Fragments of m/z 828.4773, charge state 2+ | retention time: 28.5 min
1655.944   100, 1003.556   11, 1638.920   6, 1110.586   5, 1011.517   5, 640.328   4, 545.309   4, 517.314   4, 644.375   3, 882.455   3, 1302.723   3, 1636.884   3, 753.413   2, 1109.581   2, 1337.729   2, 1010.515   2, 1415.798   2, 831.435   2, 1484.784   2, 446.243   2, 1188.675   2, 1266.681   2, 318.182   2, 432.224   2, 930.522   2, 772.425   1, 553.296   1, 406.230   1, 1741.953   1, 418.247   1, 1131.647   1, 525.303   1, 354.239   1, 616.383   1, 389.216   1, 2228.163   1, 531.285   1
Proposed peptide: [Formyl]-LVINGKPITIFQER, probability 0.40
Fragment annotation:
- b(3), 354.239
- y(3), 432.224
- b(5), 525.303
- y(8), 1003.556
- y(9), 1131.647
- y(10), 1188.675
- y(11), 1302.723
- y(12), 1415.798
- parent, 1655.944

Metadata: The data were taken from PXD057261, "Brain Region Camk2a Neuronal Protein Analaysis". Biological source: Mus musculus. Proteolysis: trypsin. Instrument = timsTOF Pro.